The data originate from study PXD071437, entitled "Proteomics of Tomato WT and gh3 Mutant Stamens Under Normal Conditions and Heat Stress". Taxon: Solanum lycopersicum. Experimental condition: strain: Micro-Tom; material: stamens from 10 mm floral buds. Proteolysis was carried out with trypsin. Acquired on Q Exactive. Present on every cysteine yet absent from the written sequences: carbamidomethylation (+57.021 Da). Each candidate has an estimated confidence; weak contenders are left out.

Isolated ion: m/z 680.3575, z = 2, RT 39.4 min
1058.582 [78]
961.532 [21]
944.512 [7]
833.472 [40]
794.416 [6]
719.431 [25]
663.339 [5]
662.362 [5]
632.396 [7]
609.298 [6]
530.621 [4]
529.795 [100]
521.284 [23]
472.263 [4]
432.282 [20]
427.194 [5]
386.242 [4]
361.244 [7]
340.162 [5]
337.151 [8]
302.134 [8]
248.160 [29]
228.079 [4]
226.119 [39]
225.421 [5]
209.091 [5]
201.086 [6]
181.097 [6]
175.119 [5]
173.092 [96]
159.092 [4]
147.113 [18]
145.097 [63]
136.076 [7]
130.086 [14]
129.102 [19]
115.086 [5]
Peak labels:
147.113	y1 +K
248.160	y2 +T
361.244	y3 +L
432.282	y4 +A
632.396	y6 +SI
719.431	y7 +S
833.472	y8 +N
961.532	y9 +Q
1058.582	y10 +P
529.795	y10²⁺
173.092	b2 +TA
302.134	b3 +E
129.102	y1-H2O
130.086	y1-NH3
944.512	y9-NH3
472.263	y9-H2O²⁺
521.284	y10-NH3²⁺
145.097	a2
201.086	AE internal
226.119	PQ internal
340.162	PQN internal
427.194	PQNS internal
ID: TAEPQNSSIALTK (confident)
Elemental formula: C57H98N16O22 | Calculated mass: 1358.7042 Da | Matched intensity: 89% | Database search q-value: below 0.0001 | Protein: SAP domain-containing protein (LOC101245055, A0A3Q7G7U1) | Position in protein: 620-632 | Species: Solanum lycopersicum | Residues whose order the peaks leave open: T1-A2, S8-I9